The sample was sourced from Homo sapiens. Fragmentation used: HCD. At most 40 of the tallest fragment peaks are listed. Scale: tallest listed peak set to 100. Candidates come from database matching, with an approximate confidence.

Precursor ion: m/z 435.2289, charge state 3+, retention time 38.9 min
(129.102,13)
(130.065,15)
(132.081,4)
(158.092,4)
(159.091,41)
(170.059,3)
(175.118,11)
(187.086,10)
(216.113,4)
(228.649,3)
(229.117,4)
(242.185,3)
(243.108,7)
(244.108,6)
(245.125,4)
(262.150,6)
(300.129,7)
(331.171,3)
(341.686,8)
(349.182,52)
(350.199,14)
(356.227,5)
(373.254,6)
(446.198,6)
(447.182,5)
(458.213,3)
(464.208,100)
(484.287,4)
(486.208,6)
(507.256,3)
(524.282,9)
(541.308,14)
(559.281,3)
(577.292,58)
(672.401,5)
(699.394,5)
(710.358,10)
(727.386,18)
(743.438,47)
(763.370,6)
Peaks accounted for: {"y1": 175.118, "y2": 262.150, "y3": 349.182, "y4": 464.208, "y5": 577.292, "y6": 763.370, "b2": 242.185, "b3": 356.227, "b4": 484.287, "b5": 541.308, "b6": 727.386, "y1-NH3": 158.092, "y2-NH3": 245.125, "y3-H2O": 331.171, "y4-H2O": 446.198, "y4-NH3": 447.182, "y5-H2O": 559.281, "b5-NH3": 524.282, "b6-NH3": 710.358, "a6": 699.394, "int. GW-CO": 216.113, "int. LD": 229.117, "int. NQ": 243.108, "int. GW": 244.108, "int. NQG": 300.129, "int. NQGW": 486.208, "immonium W": 159.091}
First choice: KINQGWLDSSR (0.99)
Formula: C56H90N18O18 | Theoretical neutral mass: 1302.6680 Da | Error: -2.4 ppm | Explained intensity: 75% | Protein match: Fermitin family homolog 2 (FERMT2, Q96AC1)